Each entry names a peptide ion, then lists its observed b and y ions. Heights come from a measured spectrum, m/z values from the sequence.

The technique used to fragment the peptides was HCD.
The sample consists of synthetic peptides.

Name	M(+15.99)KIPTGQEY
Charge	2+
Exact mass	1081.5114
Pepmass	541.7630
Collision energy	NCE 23
182.081=42.8 = y1
276.138=38.0 = b2
294.165=0.1 = b5++
311.124=22.4 = y2
322.675=0.3 = b6++
386.705=20.4 = b7++
389.222=85.4 = b3
439.182=3.1 = y3
451.226=100.0 = b8++
486.274=4.1 = b4
496.204=6.7 = y4
587.322=13.3 = b5
597.251=4.1 = y5
644.344=7.5 = b6
694.304=68.1 = y6
772.402=43.7 = b7
807.388=22.6 = y7
901.445=30.4 = b8
935.483=2.1 = y8
//

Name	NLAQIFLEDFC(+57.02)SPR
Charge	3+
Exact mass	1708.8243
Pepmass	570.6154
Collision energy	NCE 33
175.119=32.3 = y1
228.134=56.1 = b2
260.121=12.7 = y4++
272.172=24.4 = y2
299.171=19.7 = b3
333.655=14.6 = y5++
359.204=55.9 = y3
427.230=48.7 = b4
519.234=98.4 = y4
540.314=52.3 = b5
666.303=73.1 = y5
687.382=28.3 = b6
781.330=93.7 = y6
910.372=100.0 = y7
1023.456=55.5 = y8
1170.525=13.3 = y9
//

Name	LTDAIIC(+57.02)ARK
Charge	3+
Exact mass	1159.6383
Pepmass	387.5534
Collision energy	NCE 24
147.113=12.8 = y1
215.139=12.5 = b2
324.187=9.2 = y5++
380.729=12.7 = y6++
401.203=11.7 = b4
416.247=26.3 = y7++
473.761=74.1 = y8++
524.284=100.0 = y9++
534.282=36.3 = y4
647.366=50.0 = y5
760.450=11.9 = y6
831.487=6.7 = y7
//

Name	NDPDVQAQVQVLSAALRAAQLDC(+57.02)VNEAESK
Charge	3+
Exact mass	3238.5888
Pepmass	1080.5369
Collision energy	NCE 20
230.077=36.5 = b2
234.145=13.3 = y2
442.157=30.4 = b4
541.225=98.3 = b5
669.284=60.1 = b6
740.321=33.7 = b7
868.380=31.6 = b8
887.941=27.5 = y16++
923.460=17.7 = y17++
936.409=15.3 = y8
966.976=31.5 = y18++
967.448=100.0 = b9
1023.518=47.4 = y19++
1038.545=28.0 = b20++
1073.052=58.9 = y20++
1095.087=14.4 = b21++
1095.506=14.2 = b10
1186.616=56.6 = y22++
1282.150=11.7 = b24++
1286.163=66.1 = y24++
1307.659=21.6 = b12
1350.193=56.4 = y25++
1399.727=13.0 = y26++
1434.653=17.4 = y13
1505.767=17.5 = y28++
//

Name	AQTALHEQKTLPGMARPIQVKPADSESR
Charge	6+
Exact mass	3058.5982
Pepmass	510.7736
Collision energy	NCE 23
175.119=1.2 = y1
200.103=57.2 = b2
262.151=10.7 = y2
301.151=4.0 = b3
311.669=1.1 = b6++
381.175=12.0 = y7++
391.194=1.2 = y3
407.891=5.5 = b11+++
440.242=3.0 = b12+++
459.249=1.6 = b13+++
478.226=7.5 = y4
494.757=1.9 = y9++
504.267=3.8 = b9++
518.618=5.0 = y14+++
554.791=5.2 = b10++
558.786=2.0 = y10++
562.298=8.8 = y15+++
581.305=26.8 = y16+++
593.253=2.9 = y5
611.333=8.0 = b11++
613.656=100.0 = y17+++
615.328=3.4 = y11++
651.351=5.6 = y18+++
691.374=2.3 = b19+++
724.397=2.0 = b20+++
761.342=11.1 = y7
//

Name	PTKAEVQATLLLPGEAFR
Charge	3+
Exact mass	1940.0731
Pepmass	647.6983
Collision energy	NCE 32
175.119=5.7 = y1
199.108=1.2 = b2
322.187=1.7 = y2
327.203=2.7 = b3
338.674=21.3 = y6++
393.224=3.4 = y3
395.216=3.2 = y7++
398.240=1.7 = b4
413.227=2.3 = b8++
463.751=6.0 = b9++
520.293=6.4 = b10++
522.267=3.0 = y4
527.282=5.0 = b5
576.835=2.3 = b11++
579.289=9.1 = y5
626.351=4.5 = b6
676.341=100.0 = y6
754.409=3.1 = b7
789.425=21.9 = y7
825.446=1.7 = b8
902.509=16.5 = y8
926.494=5.6 = b9
1015.594=4.4 = y9
1039.578=7.9 = b10
1116.641=2.4 = y10
1152.662=6.3 = b11
1265.746=1.3 = b12
//

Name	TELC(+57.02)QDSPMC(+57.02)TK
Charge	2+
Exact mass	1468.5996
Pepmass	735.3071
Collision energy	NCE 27
147.113=7.0 = y1
231.098=100.0 = b2
248.160=11.7 = y2
344.182=27.0 = b3
408.191=13.3 = y3
563.720=25.6 = y9++
620.262=33.3 = y10++
636.284=60.9 = y5
723.316=44.4 = y6
838.343=68.5 = y7
966.402=70.4 = y8
1126.433=79.2 = y9
1239.517=46.7 = y10
//

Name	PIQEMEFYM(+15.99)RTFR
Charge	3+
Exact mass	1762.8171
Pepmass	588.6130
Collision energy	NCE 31
175.119=7.3 = y1
211.144=20.5 = b2
322.187=1.4 = y2
339.203=8.9 = b3
423.235=1.9 = y3
445.221=1.0 = y6++
468.245=2.0 = b4
518.755=6.0 = y7++
583.277=9.7 = y8++
648.797=12.6 = y9++
713.318=28.8 = y10++
728.328=4.2 = b6
777.347=100.0 = y11++
833.889=32.3 = y12++
875.397=0.8 = b7
//

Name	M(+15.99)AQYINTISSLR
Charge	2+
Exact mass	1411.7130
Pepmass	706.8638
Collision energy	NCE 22
175.119=8.3 = y1
219.080=35.7 = b2
288.203=4.9 = y2
347.138=64.4 = b3
375.235=13.0 = y3
462.267=45.0 = y4
510.202=41.3 = b4
575.351=15.0 = y5
597.828=26.0 = y10++
623.286=35.9 = b5
633.346=2.8 = y11++
676.399=21.6 = y6
737.329=7.4 = b6
790.442=99.1 = y7
838.376=6.4 = b7
903.526=71.5 = y8
951.460=10.7 = b8
1038.492=4.2 = b9
1066.589=100.0 = y9
1194.648=46.4 = y10
1238.609=1.2 = b11
1265.685=6.3 = y11
//

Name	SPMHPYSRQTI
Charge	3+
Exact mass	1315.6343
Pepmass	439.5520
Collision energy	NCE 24
132.102=8.0 = y1
185.092=12.5 = b2
227.099=4.1 = b4++
432.732=100.0 = y7++
453.191=20.3 = b4
501.262=21.5 = y8++
566.782=67.2 = y9++
593.277=15.1 = b10++
604.341=20.9 = y5
615.308=96.1 = y10++
767.405=7.6 = y6
864.457=49.5 = y7
//